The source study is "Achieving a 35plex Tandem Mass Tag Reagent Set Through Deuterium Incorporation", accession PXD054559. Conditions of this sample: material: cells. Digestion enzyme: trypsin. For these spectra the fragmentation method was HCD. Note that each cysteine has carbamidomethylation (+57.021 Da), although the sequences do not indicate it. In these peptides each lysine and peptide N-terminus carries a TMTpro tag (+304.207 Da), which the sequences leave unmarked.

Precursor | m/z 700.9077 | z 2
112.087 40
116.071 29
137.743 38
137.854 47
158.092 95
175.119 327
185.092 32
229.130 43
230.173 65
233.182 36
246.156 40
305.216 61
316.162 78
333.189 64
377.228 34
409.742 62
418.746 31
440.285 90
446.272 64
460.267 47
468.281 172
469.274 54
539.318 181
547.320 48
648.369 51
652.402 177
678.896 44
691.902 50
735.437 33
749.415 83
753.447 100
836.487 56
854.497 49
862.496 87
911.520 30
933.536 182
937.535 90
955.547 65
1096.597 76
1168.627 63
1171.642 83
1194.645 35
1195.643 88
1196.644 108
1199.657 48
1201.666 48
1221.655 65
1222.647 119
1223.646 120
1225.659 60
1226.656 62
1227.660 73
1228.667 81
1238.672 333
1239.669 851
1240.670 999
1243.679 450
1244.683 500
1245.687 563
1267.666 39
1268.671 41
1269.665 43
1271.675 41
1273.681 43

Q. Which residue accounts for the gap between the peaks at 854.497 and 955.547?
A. The gap equals 101.050 and corresponds to threonine (T), which has a residue mass of 101.048.

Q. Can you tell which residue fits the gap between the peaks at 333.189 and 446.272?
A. The difference is 113.083, which corresponds to leucine or isoleucine (L/I), residue mass 113.084.

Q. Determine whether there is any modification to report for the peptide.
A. No, there is none to report.

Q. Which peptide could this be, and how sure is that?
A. YALTTTLSAR (99%)

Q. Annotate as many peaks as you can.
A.
* 175.119 = y1
* 246.156 = y2
* 333.189 = y3
* 446.272 = y4
* 547.320 = y5
* 648.369 = y6
* 749.415 = y7
* 862.496 = y8
* 933.536 = y9
* 468.281 = b1
* 539.318 = b2
* 652.402 = b3
* 753.447 = b4
* 854.497 = b5
* 955.547 = b6
* 158.092 = y1-NH3
* 229.130 = y2-NH3
* 316.162 = y3-NH3
* 735.437 = b4-H2O
* 836.487 = b5-H2O
* 937.535 = b6-H2O
* 440.285 = a1
* 691.902 = prec-H2O 2+
* 112.087 = immonium R-NH3
* 305.216 = intact tag